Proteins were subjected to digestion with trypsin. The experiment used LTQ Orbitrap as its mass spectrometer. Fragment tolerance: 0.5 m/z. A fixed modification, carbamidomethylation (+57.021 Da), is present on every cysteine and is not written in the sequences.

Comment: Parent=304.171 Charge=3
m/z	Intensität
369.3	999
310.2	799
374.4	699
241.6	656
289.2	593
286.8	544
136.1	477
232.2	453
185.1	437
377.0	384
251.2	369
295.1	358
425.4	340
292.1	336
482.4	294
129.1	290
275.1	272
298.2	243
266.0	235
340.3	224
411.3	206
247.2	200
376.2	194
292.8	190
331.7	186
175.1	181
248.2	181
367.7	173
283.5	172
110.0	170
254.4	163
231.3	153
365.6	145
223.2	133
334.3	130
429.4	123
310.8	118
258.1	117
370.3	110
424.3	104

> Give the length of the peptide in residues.
The peptide is 7 residues long.

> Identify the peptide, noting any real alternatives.
  YKHLHGR, firm

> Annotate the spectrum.
ion	m/z
H immonium	110.0
Y immonium	136.1
y1	175.1
y2	232.2
y4++	241.6
b2	292.1
y5++	310.2
b5++	340.3
y3	369.3
y3 isotope	370.3
y6++	374.4
b3-H2O	411.3
b3	429.4
y4	482.4

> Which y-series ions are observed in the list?
y1, y2, y3, y4, y5 and y6.

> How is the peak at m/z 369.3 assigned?
m/z 369.3 is due to y3, that is, the last 3 residues (HGR), charge 1+.

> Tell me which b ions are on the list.
b2, b3 and b5.

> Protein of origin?
valine--tRNA ligase (OsJ_12199, B9FAQ6), residues 350 to 356 (not unique: other genes encoding it, 3).